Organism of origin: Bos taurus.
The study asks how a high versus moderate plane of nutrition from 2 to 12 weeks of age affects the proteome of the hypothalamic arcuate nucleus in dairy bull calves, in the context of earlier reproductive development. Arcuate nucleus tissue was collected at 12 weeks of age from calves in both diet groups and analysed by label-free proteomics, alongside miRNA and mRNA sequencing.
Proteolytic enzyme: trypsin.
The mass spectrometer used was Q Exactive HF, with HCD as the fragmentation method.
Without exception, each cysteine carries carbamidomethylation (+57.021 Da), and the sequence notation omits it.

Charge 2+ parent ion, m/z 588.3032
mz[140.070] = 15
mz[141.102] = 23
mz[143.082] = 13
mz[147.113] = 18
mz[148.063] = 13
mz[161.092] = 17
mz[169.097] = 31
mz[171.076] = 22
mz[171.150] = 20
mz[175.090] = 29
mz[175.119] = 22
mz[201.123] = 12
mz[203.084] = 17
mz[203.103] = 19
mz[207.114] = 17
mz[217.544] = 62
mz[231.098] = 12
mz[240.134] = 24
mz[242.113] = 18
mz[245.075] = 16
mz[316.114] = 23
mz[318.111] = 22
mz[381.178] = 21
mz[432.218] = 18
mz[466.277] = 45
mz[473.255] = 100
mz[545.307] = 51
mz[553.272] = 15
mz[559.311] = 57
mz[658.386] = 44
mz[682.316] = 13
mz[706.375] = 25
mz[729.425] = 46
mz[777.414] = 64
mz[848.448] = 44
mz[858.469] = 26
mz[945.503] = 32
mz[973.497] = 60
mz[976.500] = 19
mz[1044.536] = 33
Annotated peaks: y1 147.11; y5 559.31; y6 706.38; y7 777.41; y8 848.45; y9 945.50; y9^2+ 473.26; b2 231.10; b4-H2O 381.18; a2 203.10; PAA internal 240.13
What it could be:
1. ETPAAFPDTVK (very strong)
Chemical formula: C53H82N12O18
Monoisotopic mass: 1174.5870 Da
Precursor error: +4.1 ppm
Backbone bonds with an ion: 6 of 10
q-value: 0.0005
Source protein: Neurobeachin (NBEA, A0A3Q1MIS5)
Precursor neutral mass: 1174.592 Da
Order taken from the database: E1-T2, P7-V10
Probable co-eluting peptide: MADEAILQER [z=2] - y1 175.12; b2 203.08; b3 318.11; y3 432.22; y4 545.31; y5 658.39; y6 729.43; y7 858.47; y8 973.50; y9 1044.54